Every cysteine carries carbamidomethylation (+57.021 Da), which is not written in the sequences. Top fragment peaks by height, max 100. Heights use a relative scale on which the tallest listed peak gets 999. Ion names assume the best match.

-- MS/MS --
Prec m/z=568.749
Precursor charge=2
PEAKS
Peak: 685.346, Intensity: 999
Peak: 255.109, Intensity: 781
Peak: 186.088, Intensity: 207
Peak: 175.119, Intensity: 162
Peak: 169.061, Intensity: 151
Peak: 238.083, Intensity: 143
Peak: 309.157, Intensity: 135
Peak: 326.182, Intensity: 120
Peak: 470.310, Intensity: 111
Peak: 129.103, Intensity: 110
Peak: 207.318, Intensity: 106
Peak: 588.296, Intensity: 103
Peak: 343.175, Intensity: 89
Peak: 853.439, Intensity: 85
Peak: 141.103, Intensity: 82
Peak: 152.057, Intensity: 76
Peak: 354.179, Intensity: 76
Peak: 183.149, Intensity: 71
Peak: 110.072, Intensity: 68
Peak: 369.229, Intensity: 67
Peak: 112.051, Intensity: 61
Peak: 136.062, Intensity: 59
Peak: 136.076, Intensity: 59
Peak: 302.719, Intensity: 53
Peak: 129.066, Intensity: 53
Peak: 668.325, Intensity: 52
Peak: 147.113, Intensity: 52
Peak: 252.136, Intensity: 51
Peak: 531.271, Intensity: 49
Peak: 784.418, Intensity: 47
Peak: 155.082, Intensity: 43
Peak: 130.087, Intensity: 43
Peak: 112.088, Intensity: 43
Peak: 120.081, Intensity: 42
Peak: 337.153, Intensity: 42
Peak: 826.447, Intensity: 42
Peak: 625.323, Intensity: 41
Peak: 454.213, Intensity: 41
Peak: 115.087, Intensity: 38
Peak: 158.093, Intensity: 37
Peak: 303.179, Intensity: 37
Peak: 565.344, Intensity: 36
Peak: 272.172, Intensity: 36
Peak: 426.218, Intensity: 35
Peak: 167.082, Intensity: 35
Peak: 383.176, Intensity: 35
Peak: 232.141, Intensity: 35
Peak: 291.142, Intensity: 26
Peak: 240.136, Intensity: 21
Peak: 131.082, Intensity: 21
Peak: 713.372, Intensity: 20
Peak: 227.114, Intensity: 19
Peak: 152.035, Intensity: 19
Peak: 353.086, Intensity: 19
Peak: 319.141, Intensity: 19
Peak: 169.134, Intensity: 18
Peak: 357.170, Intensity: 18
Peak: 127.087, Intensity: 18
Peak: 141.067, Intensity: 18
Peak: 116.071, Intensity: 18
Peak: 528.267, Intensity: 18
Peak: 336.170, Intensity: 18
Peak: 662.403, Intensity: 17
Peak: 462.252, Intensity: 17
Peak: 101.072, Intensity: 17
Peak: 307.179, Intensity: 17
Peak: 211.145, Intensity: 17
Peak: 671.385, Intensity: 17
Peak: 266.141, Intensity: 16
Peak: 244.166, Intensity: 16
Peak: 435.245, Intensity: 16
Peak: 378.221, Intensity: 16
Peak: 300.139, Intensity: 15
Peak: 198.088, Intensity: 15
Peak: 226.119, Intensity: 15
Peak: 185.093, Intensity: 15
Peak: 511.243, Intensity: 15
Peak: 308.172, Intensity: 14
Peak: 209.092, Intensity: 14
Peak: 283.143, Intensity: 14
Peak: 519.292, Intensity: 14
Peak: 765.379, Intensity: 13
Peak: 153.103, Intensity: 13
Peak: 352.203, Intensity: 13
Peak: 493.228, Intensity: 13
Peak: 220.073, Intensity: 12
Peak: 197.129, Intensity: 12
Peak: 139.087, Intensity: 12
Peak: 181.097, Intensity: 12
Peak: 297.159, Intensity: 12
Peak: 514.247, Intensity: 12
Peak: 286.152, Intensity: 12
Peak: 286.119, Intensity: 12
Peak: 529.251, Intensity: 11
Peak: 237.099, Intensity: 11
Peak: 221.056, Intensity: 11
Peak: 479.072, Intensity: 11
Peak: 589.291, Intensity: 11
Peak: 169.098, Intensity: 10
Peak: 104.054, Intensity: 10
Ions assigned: 175.119 y1 +R | 232.141 y2 +G | 303.179 y3 +A | 531.271 y5 +PM | 266.141 y5²⁺ | 588.296 y6 +G | 685.346 y7 +P | 343.175 y7²⁺ | 784.418 y8 +V | 186.088 b2 +GQ | 353.086 b3 +S[Phospho] | 286.152 y3-NH3 | 514.247 y5-NH3 | 668.325 y7-NH3 | 853.439 y9-H3PO4 | 169.061 b2-NH3 | 255.109 b3-H3PO4 | 354.179 b4-H3PO4 | 158.093 a2 | 127.087 int(PG-CO) | 129.066 int(AG) | 155.082 int(PG) | 169.134 int(VP-CO) | 197.129 int(VP) | 252.136 int(PGP) | 300.139 int(PMA) | 383.176 int(PGPM) | 454.213 int(PGPMA) | 101.072 imm(Q) | 104.054 imm(M) | 112.088 imm(R-NH3)
Candidate peptides:
1. GQS[Phospho]VPGPMAGR - secure
Calculated monoisotopic mass: 1135.4845 Da
Share of listed intensity explained: 58%
Cleavages seen: 8 of 10
Organism: Neurospora crassa
Observed mass: 1135.483 Da
Residues whose order the peaks leave open: G1-Q2, P7-M8

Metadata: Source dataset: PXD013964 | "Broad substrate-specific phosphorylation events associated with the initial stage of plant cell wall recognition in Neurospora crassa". The sample originates from Neurospora crassa. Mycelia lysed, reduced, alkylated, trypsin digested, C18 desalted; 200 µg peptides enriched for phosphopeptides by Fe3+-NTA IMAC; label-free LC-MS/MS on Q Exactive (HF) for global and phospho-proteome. The protein sample was treated with trypsin for digestion.